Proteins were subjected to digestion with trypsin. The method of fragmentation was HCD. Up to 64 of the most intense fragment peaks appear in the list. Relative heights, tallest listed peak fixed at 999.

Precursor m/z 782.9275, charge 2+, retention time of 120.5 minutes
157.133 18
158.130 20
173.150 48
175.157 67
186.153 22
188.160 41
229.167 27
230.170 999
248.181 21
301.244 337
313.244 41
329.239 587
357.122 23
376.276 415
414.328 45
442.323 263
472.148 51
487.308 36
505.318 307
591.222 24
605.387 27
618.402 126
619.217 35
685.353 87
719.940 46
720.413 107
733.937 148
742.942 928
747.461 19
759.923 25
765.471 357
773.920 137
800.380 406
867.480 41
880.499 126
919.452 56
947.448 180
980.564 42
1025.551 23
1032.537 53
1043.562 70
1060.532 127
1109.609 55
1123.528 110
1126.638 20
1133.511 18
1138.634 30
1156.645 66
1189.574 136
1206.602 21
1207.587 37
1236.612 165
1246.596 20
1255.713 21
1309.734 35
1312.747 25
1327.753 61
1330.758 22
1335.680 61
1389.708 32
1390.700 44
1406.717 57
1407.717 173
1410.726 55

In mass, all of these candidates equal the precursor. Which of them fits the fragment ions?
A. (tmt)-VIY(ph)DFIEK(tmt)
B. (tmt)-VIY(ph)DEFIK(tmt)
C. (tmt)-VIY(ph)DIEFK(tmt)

(tmt)-VIY(ph)DFIEK(tmt) (A). b and y ions matched: 14 for A, 10 for B and 10 for C.

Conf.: confident
Fragment matches: 230.170 -> tag ion, 301.244 -> a(1), 329.239 -> b(1), 357.122 -> int. IY(ph), 376.276 -> y(1), 414.328 -> a(2), 442.323 -> b(2), 472.148 -> int. IY(ph)D, 487.308 -> y(2)-H2O, 505.318 -> y(2), 618.402 -> y(3), 619.217 -> int. IY(ph)DF, 685.353 -> b(3), 733.937 -> parent-H3PO4++, 747.461 -> y(4)-H2O, 765.471 -> y(4), 773.920 -> parent-H2O++, 800.380 -> b(4), 880.499 -> y(5), 919.452 -> a(5), 947.448 -> b(5), 1032.537 -> a(6), 1060.532 -> b(6), 1123.528 -> y(6), 1189.574 -> b(7), 1236.612 -> y(7)